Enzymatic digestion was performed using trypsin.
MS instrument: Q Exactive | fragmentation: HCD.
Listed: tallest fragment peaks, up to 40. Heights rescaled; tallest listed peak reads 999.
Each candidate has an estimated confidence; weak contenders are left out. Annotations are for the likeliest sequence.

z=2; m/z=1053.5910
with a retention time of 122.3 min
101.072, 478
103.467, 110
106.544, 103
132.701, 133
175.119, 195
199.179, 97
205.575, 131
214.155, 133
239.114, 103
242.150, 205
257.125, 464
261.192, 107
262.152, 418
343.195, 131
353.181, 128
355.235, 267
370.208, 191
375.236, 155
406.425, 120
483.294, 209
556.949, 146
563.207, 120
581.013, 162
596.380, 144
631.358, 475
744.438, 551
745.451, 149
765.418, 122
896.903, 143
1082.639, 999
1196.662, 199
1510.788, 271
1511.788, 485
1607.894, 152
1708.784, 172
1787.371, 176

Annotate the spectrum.
175.119 = y1 +R, 262.152 = y2 +S, 375.236 = y3 +I, 631.358 = y5 +QQ, 744.438 = y6 +L, 1082.639 = y9 +PQL, 1510.788 = y13, 355.235 = b3 +LLQ, 483.294 = b4 +Q, 596.380 = b5 +L, 199.179 = a2, 214.155 = int LQ-CO, 242.150 = int LQ, 257.125 = int QQ, 370.208 = int LQQ, 101.072 = imm. Q, 1511.788 = y13 isotope

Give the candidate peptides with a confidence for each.
LLQQLGQENPQLLQQISR
How sure: high

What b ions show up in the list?
b3, b4 and b5.

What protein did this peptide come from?
UV excision repair protein RAD23 homolog A (RAD23A, P54725), residues 258 to 275.

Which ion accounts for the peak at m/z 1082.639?
At m/z 1082.639 the ion is y9, which denotes the last 9 residues (PQLLQQISR), charge 1+.

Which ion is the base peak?
mz=1082.639; ion=y9; description=the last 9 residues (PQLLQQISR), charge 1+